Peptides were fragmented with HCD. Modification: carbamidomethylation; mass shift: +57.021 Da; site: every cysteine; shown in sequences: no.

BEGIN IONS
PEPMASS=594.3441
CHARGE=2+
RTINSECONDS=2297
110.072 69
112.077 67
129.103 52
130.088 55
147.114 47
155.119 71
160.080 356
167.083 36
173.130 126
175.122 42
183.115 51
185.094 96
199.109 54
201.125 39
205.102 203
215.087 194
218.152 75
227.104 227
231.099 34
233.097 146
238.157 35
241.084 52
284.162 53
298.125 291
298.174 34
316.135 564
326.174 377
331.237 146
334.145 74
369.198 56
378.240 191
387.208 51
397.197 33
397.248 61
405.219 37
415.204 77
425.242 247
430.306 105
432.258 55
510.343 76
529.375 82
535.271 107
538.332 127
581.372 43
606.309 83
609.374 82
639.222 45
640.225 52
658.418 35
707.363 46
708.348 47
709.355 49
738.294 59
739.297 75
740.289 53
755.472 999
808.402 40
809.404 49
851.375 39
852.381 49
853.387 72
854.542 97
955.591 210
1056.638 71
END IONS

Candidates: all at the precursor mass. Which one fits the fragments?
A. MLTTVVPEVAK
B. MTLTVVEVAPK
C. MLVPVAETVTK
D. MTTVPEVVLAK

The answer is D. b and y ions that find a matching peak: 3 for A, 4 for B, 2 for C and 13 for D.

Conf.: 99%
Ions assigned: 129.103 [y_1-18], 130.088 [y_1-17], 147.114 [y_1], 199.109 [internal PE-28], 201.125 [y_2-17], 205.102 [a_2], 215.087 [b_2-18], 218.152 [y_2], 227.104 [internal PE], 233.097 [b_2], 316.135 [b_3-18], 326.174 [internal VPE], 331.237 [y_3], 334.145 [b_3], 378.240 [y_7^2+], 415.204 [b_4-18], 425.242 [internal VPEV], 430.306 [y_4], 529.375 [y_5], 538.332 [internal PEVVL], 658.418 [y_6], 755.472 [y_7], 854.542 [y_8], 955.591 [y_9], 1056.638 [y_10]